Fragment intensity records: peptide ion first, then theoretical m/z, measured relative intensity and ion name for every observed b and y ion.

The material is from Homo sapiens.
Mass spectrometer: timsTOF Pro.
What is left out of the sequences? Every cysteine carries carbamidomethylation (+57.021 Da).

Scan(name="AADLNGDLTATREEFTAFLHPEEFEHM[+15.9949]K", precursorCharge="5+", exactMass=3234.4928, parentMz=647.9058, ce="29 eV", Mz=np.array([258.1085, 354.1627, 371.1925, 431.2071, 485.2354, 531.7317, 542.2569, 600.2611, 656.8032, 657.2839, 707.3181, 765.8560, 770.3679, 816.3798, 836.3607, 853.4050, 889.9140, 954.4352, 965.4033, 1018.9565, 1062.4561]), i=np.array([100, 85, 67, 57, 32, 49, 46, 45, 46, 73, 33, 51, 15, 20, 47, 59, 72, 57, 28, 37, 21]), ion=["b3", "y5^2+", "b4", "y3", "b5", "y8^2+", "b6", "y9^2+", "y10^2+", "b7", "y5", "y12^2+", "b8", "y13^2+", "y6", "b16^2+", "y14^2+", "y15^2+", "y7", "y16^2+", "y8"])

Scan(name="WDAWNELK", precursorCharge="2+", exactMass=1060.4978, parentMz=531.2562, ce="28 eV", Mz=np.array([260.1969, 302.1135, 373.1506, 389.2395, 503.2824, 559.2300, 673.2729, 689.3617, 760.3988, 802.3155, 875.4258, 915.3995]), i=np.array([57, 16, 35, 24, 90, 26, 24, 40, 69, 22, 100, 41]), ion=["y2", "b2", "b3", "y3", "y4", "b4", "b5", "y5", "y6", "b6", "y7", "b7"])